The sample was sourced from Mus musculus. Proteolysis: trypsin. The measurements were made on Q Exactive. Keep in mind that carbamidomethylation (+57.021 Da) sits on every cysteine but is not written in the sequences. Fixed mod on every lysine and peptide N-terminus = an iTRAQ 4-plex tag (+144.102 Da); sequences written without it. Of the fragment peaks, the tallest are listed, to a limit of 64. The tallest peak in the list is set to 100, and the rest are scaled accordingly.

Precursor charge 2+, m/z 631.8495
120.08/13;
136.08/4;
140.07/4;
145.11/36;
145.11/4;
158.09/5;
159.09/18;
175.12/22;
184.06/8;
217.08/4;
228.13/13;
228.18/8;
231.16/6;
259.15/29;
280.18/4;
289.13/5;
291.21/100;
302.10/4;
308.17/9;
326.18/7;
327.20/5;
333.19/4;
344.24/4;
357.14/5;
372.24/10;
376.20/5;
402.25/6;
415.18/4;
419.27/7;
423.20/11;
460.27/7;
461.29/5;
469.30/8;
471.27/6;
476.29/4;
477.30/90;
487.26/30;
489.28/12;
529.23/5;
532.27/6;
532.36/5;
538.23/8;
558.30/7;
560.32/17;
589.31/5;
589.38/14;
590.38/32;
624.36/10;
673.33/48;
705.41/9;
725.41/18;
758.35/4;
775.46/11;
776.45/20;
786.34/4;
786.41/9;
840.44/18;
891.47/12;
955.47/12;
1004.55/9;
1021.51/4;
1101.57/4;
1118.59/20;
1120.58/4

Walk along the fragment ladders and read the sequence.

Precursor (2+) at m/z 631.8495: neutral mass 1261.684 Da.

Stepping through the y ions from the C-terminus, beginning from water plus a proton (19.018):
y1 291.21: +272.19 = K(+144.10)
y2 477.30: +186.09 = W
y3 590.38: +113.08 = L/I
y4 705.41: +115.03 = D
y5 776.45: +71.04 = A
y6 891.47: +115.02 = D
y7 1004.55: +113.08 = L/I
Difference between MH+ and the last y ion: 258.14 = N with the terminal +144.10

Start at 1.007 (a proton) and follow the b series from the N-terminus:
b1 259.15: +258.14 = N with the terminal +144.10
b2 372.24: +113.09 = L/I
b3 487.26: +115.02 = D
b4 558.30: +71.04 = A
b5 673.33: +115.03 = D
b6 786.41: +113.08 = L/I
From the final b ion to the whole peptide (MH+ minus water): 458.27 = perhaps K(+144.10) + W (order unknown)

Calculated mass 1261.691 Da; matched peptide NLDADIWK. Telling L from I takes more than these masses.

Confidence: very strong
Peak labels: 291.21 (y1), 477.30 (y2), 590.38 (y3), 705.41 (y4), 776.45 (y5), 891.47 (y6), 1004.55 (y7), 259.15 (b1), 372.24 (b2), 487.26 (b3), 558.30 (b4), 673.33 (b5), 786.41 (b6), 460.27 (y2-NH3), 955.47 (b7-NH3), 231.16 (a1), 344.24 (a2), 302.10 (internal-DAD), 415.18 (internal-LDAD), 159.09 (imm(W)), 145.11 (tag ion)